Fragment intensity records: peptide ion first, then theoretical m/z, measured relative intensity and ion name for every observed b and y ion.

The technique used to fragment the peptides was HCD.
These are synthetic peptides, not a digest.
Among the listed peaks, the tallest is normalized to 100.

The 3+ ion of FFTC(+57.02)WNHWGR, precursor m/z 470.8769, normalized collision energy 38
175.1190 51 y1
232.1404 64 y2
278.1429 15 y4^2+
295.1441 7 b2
335.1644 5 y5^2+
418.2197 100 y3
428.2041 8 y6^2+
508.2194 22 y7^2+
555.2786 71 y4
558.7432 15 y8^2+
669.3216 99 y5
855.4009 92 y6
1015.4315 34 y7

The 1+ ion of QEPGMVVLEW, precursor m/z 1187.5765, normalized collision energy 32
258.1085 32 b2
543.2231 48 b5
642.2916 99 b6
741.3600 58 b7
854.4440 37 b8
930.4753 100 y8

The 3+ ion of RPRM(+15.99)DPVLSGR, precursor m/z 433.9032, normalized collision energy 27
175.1190 1 y1
205.6348 1 b3^2+
232.1404 1 y2
254.1611 1 b2
279.1525 1 b4^2+
314.6925 1 y6^2+
319.1725 1 y3
336.6660 100 b5^2+
410.2623 1 b3
432.2565 3 y4
434.7265 1 b7^2+
491.2686 1 b8^2+
523.7742 1 y9^2+
531.3250 1 y5
534.7845 1 b9^2+
557.2977 1 b4
563.2953 1 b10^2+
572.3006 2 y10^2+
628.3777 75 y6
743.4046 1 y7

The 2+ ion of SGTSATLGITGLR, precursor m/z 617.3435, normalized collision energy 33
145.0608 7 b2
175.1190 10 y1
246.1084 13 b3
288.2030 1 y2
333.1405 2 b4
345.2245 10 y3
365.2345 1 y7^2+
404.1776 4 b5
415.7584 1 y8^2+
446.2722 23 y4
505.2253 3 b6
559.3562 13 y5
616.3777 100 y6
618.3093 1 b7
675.3308 1 b8
729.4617 46 y7
830.5094 70 y8
901.5466 30 y9
988.5786 25 y10
1089.6262 1 y11
1146.6477 1 y12

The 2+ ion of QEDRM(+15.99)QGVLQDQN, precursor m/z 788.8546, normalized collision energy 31
133.0608 10 y1
258.1085 12 b2
261.1194 43 y2
376.1463 33 y3
431.1796 8 b7^2+
480.7138 11 b8^2+
504.2049 33 y4
529.2365 8 b4
537.2559 9 b9^2+
617.2889 32 y5
658.7986 20 b11^2+
676.2719 9 b5
804.3305 32 b6
861.3519 24 b7
960.4203 98 b8
1073.5044 100 b9
1201.5630 44 b10
1316.5900 21 b11

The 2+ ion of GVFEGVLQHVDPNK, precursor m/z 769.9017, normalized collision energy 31
147.1128 17 y1
157.0972 9 b2
261.1557 11 y2
304.1656 22 b3
358.2085 100 y3
433.2082 9 b4
473.2354 24 y4
475.7563 4 y8^2+
490.2296 8 b5
553.8013 13 y10^2+
572.3038 8 y5
589.2980 7 b6
618.3226 10 y11^2+
691.8568 28 y12^2+
702.3821 5 b7
709.3628 27 y6
741.3910 4 y13^2+
837.4213 17 y7
950.5054 39 y8
967.4996 9 b9
1049.5739 11 y9
1066.5680 9 b10
1106.5953 37 y10
1181.5950 33 b11
1235.6378 13 y11
1382.7063 8 y12

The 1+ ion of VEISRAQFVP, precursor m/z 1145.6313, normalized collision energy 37
116.0706 12 y1
215.1390 23 y2
229.1183 100 b2
342.2024 21 b3
585.3355 39 b5
656.3726 33 b6
917.5203 26 y8
1030.5680 23 b9

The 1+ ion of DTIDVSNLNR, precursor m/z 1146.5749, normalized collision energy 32
175.1190 20 y1
289.1619 7 y2
330.1660 5 b3
445.1929 17 b4
544.2613 8 b5
603.3209 8 y5
702.3893 100 y6
858.4203 7 b8
1031.5480 57 y9

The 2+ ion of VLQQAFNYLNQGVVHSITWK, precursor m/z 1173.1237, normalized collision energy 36
147.1128 27 y1
213.1598 57 b2
333.1921 46 y2
341.2183 77 b3
434.2398 75 y3
469.2769 20 b4
540.3140 32 b5
547.3239 31 y4
634.3559 61 y5
771.4148 100 y6
801.4254 10 b7
870.4832 44 y7
964.4887 11 b8
1026.5731 34 y9
1154.6317 14 y10
1268.6746 31 y11
1381.7587 25 y12
1544.8220 11 y13
1658.8649 13 y14
1805.9333 9 y15

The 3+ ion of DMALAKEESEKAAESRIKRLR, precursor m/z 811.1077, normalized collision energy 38
175.1190 45 y1
247.0747 94 b2
288.2030 6 y2
318.1118 100 b3
431.1959 9 b4
464.8118 8 y7^2+
502.2330 4 b5
664.4177 3 y11^2+
728.9390 4 y12^2+
772.4550 10 y13^2+
836.9763 14 y14^2+
901.4976 22 y15^2+
965.5450 15 y16^2+
1001.0636 11 y17^2+
1057.6056 4 y18^2+

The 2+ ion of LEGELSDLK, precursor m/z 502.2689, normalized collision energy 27
147.1128 3 y1
243.1339 34 b2
260.1969 10 y2
300.1554 4 b3
375.2238 2 y3
429.1980 2 b4
445.7269 1 y8^2+
462.2558 8 y4
542.2820 1 b5
575.3399 11 y5
704.3825 4 y6
744.3410 2 b7
761.4039 100 y7
857.4251 1 b8
890.4465 30 y8

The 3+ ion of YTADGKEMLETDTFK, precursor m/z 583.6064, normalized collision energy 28
147.1128 7 y1
265.1183 26 b2
294.1812 6 y2
395.2289 9 y3
427.2187 1 y7^2+
451.1823 1 b4
510.2558 4 y4
611.3035 16 y5
621.3077 3 y10^2+
649.8185 25 y11^2+
707.3320 23 y12^2+
740.3461 24 y6
742.8505 100 y13^2+
765.3414 3 b7
793.3743 63 y14^2+
853.4302 16 y7
896.3818 6 b8
984.4706 13 y8
1113.5133 17 y9

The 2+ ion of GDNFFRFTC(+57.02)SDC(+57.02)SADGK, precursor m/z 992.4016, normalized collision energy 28
147.1128 9 y1
204.1343 86 y2
319.1612 27 y3
390.1983 13 y4
477.2303 13 y5
637.2610 42 y6
737.3365 9 b6
752.2880 4 y7
839.3199 8 y8
849.3560 5 y14^2+
884.4050 3 b7
890.8381 9 b15^2+
906.3774 100 y15^2+
985.4526 10 b8
999.3506 10 y9
1145.4833 11 b9
1232.5153 4 b10
1247.4667 5 y11
1347.5422 33 b11
1665.6421 9 b14
1780.6689 17 b15

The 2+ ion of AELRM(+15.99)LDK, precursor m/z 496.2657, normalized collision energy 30
147.1128 100 y1
201.0870 35 b2
262.1397 31 y2
309.1574 4 b5^2+
375.2238 4 y3
396.2258 69 y6^2+
423.2129 8 b7^2+
460.7471 12 y7^2+
470.2722 10 b4
522.2592 4 y4
617.3076 8 b5
678.3604 15 y5
730.3916 21 b6
791.4444 48 y6
845.4186 51 b7